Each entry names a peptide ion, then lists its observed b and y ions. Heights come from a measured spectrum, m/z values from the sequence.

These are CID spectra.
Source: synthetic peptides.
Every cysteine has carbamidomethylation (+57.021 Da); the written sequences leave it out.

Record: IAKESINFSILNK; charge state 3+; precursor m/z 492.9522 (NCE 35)
> 157.1153 / 0.040 = b3^2
> 185.1284 / 0.090 = b2
> 244.1656 / 0.050 = y4^2
> 261.1557 / 0.130 = y2
> 287.6816 / 0.020 = y5^2
> 313.2234 / 0.040 = b3
> 321.6947 / 0.060 = b6^2
> 361.2158 / 0.230 = y6^2
> 374.2398 / 0.310 = y3
> 378.7162 / 0.190 = b7^2
> 418.2372 / 0.330 = y7^2
> 442.2660 / 0.020 = b4
> 452.2504 / 0.240 = b8^2
> 474.7793 / 0.050 = y8^2
> 487.3239 / 0.050 = y4
> 529.2980 / 0.080 = b5
> 552.3084 / 0.020 = b10^2
> 574.3559 / 0.790 = y5
> 608.8505 / 0.040 = b11^2
> 642.3821 / 0.240 = b6
> 646.8641 / 1.000 = y11^2
> 665.8719 / 0.050 = b12^2
> 682.3826 / 0.420 = y12^2
> 721.4243 / 0.430 = y6
> 756.4250 / 0.150 = b7
> 835.4672 / 0.160 = y7
> 903.4935 / 0.030 = b8
> 990.5255 / 0.020 = b9
> 1103.6095 / 0.010 = b10

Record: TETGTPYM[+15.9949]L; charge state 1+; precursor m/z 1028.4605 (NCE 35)
> 442.2006 / 0.020 = y3
> 539.2534 / 1.000 = y4
> 640.3011 / 0.050 = y5
> 697.3225 / 0.070 = y6
> 750.3304 / 0.060 = b7
> 798.3702 / 0.270 = y7
> 897.3658 / 0.090 = b8

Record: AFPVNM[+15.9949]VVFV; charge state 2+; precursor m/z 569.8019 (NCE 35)
> 219.1128 / 0.080 = b2
> 265.1547 / 0.520 = y2
> 316.1656 / 0.050 = b3
> 364.2231 / 0.050 = y3
> 415.2340 / 0.140 = b4
> 463.2915 / 0.140 = y4
> 529.2769 / 0.080 = b5
> 610.3269 / 0.040 = y5
> 676.3123 / 0.180 = b6
> 724.3698 / 0.300 = y6
> 775.3807 / 0.120 = b7
> 823.4382 / 0.010 = y7
> 874.4492 / 1.000 = b8
> 920.4910 / 0.060 = y8
> 1021.5176 / 0.230 = b9

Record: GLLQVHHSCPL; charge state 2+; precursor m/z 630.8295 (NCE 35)
> 229.1547 / 0.630 = y2
> 284.1969 / 0.070 = b3
> 389.1853 / 0.140 = y3
> 412.2554 / 0.070 = b4
> 436.7405 / 0.020 = b8^2
> 476.2173 / 0.040 = y4
> 489.2347 / 0.070 = y8^2
> 511.3239 / 0.090 = b5
> 516.7558 / 0.420 = b9^2
> 545.7767 / 0.280 = y9^2
> 565.2822 / 0.630 = b10^2
> 602.3188 / 0.050 = y10^2
> 613.2762 / 0.510 = y5
> 648.3828 / 0.140 = b6
> 750.3351 / 0.340 = y6
> 785.4417 / 0.140 = b7
> 849.4036 / 0.210 = y7
> 872.4737 / 0.170 = b8
> 977.4622 / 0.100 = y8
> 1032.5044 / 1.000 = b9
> 1090.5463 / 0.030 = y9

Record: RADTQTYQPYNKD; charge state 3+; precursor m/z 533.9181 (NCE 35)
> 262.1397 / 0.040 = y2
> 286.6430 / 0.030 = b5^2
> 318.6530 / 0.350 = y5^2
> 337.1668 / 0.070 = b6^2
> 343.1725 / 0.020 = b3
> 376.1827 / 0.070 = y3
> 382.6823 / 0.090 = y6^2
> 418.6985 / 0.380 = b7^2
> 444.2201 / 0.020 = b4
> 464.2140 / 0.100 = y7^2
> 482.7278 / 0.830 = b8^2
> 514.7378 / 0.080 = y8^2
> 572.2787 / 0.100 = b5
> 612.7858 / 0.040 = b10^2
> 629.2910 / 0.010 = y10^2
> 636.2988 / 1.000 = y5
> 669.8073 / 0.170 = b11^2
> 673.3264 / 0.240 = b6
> 733.8548 / 0.340 = b12^2
> 764.3574 / 0.270 = y6
> 836.3897 / 0.120 = b7
> 927.4207 / 0.030 = y7
> 964.4483 / 0.130 = b8
> 1028.4684 / 0.010 = y8

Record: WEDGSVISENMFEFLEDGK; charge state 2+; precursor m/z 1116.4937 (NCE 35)
> 316.1292 / 0.010 = b2
> 431.1561 / 0.080 = b3
> 448.2038 / 0.080 = y4
> 488.1776 / 0.030 = b4
> 558.2575 / 0.020 = y9^2
> 561.2878 / 0.310 = y5
> 575.2096 / 0.080 = b5
> 615.2790 / 0.010 = y10^2
> 674.2780 / 0.090 = b6
> 708.3563 / 0.220 = y6
> 723.3163 / 0.030 = y12^2
> 779.8583 / 0.090 = y13^2
> 787.3621 / 0.200 = b7
> 829.3925 / 0.040 = y14^2
> 837.3989 / 0.200 = y7
> 872.9086 / 0.080 = y15^2
> 874.3941 / 0.050 = b8
> 901.4193 / 0.030 = y16^2
> 958.9327 / 0.100 = y17^2
> 984.4673 / 0.240 = y8
> 1003.4367 / 0.180 = b9
> 1023.4540 / 0.080 = y18^2
> 1229.5507 / 0.310 = y10
> 1248.5201 / 0.090 = b11
> 1358.5933 / 0.180 = y11
> 1395.5885 / 0.030 = b12
> 1445.6254 / 1.000 = y12
> 1524.6311 / 0.110 = b13
> 1558.7094 / 0.620 = y13
> 1657.7778 / 0.110 = y14
> 1671.6996 / 0.180 = b14
> 1744.8098 / 0.080 = y15
> 1784.7836 / 0.060 = b15
> 1801.8313 / 0.050 = y16
> 1913.8262 / 0.020 = b16
> 1916.8583 / 0.030 = y17

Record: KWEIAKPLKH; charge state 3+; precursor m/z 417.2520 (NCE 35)
> 156.0768 / 0.520 = y1
> 247.6579 / 0.130 = y4^2
> 284.1717 / 0.020 = y2
> 311.7054 / 0.020 = y5^2
> 314.6763 / 0.010 = b5^2
> 315.1815 / 0.020 = b2
> 347.2239 / 0.010 = y6^2
> 378.7238 / 0.010 = b6^2
> 397.2558 / 0.040 = y3
> 403.7660 / 0.090 = y7^2
> 427.2502 / 0.040 = b7^2
> 444.2242 / 0.030 = b3
> 468.2873 / 0.040 = y8^2
> 483.7922 / 0.040 = b8^2
> 494.3085 / 0.250 = y4
> 547.8397 / 1.000 = b9^2
> 557.3082 / 0.140 = b4
> 561.3269 / 0.250 = y9^2
> 622.4035 / 0.020 = y5
> 628.3453 / 0.130 = b5
> 756.4403 / 0.040 = b6
> 806.5247 / 0.010 = y7
> 966.5771 / 0.140 = b8

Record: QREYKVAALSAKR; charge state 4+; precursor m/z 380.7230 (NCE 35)
> 143.0871 / 0.020 = b2^2
> 175.1190 / 0.070 = y1
> 187.6292 / 0.020 = y3^2
> 231.1452 / 0.080 = y4^2
> 272.5081 / 0.100 = y8^3
> 285.1670 / 0.020 = b2
> 287.6872 / 0.080 = y5^2
> 289.1401 / 0.010 = b4^2
> 292.4960 / 0.040 = b7^3
> 303.2139 / 0.090 = y2
> 315.2064 / 0.050 = y9^3
> 323.2057 / 0.110 = y6^2
> 353.1876 / 0.050 = b5^2
> 353.8697 / 0.030 = b9^3
> 358.7243 / 0.420 = y7^2
> 369.5609 / 1.000 = y10^3
> 374.2510 / 0.120 = y3
> 402.7218 / 0.050 = b6^2
> 406.5594 / 0.050 = b11^3
> 408.2585 / 0.370 = y8^2
> 412.5751 / 0.010 = y11^3
> 414.2096 / 0.340 = b3
> 438.2403 / 0.030 = b7^2
> 449.2578 / 0.050 = b12^3
> 461.2831 / 0.270 = y4
> 464.6088 / 0.160 = y12^3
> 472.3060 / 0.100 = y9^2
> 473.7589 / 0.200 = b8^2
> 530.3009 / 0.050 = b9^2
> 574.3671 / 0.050 = y5
> 577.2729 / 0.080 = b4
> 645.4042 / 0.030 = y6
> 705.3679 / 0.040 = b5
> 716.4413 / 0.010 = y7

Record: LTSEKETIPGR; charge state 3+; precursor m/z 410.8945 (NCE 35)
> 165.1002 / 0.204 = y3^2
> 215.1390 / 0.183 = b2
> 232.1404 / 0.054 = y2
> 329.1932 / 1.000 = y3
> 344.6792 / 0.032 = b6^2
> 395.2031 / 0.097 = b7^2
> 400.7349 / 0.043 = y7^2
> 431.2137 / 0.021 = b4
> 442.2773 / 0.290 = y4
> 451.7451 / 0.484 = b8^2
> 465.2562 / 0.021 = y8^2
> 500.2715 / 0.086 = b9^2
> 508.7722 / 0.720 = y9^2
> 543.3250 / 0.032 = y5
> 559.3086 / 0.140 = b5
> 688.3512 / 0.021 = b6
> 789.3989 / 0.151 = b7
> 902.4829 / 0.097 = b8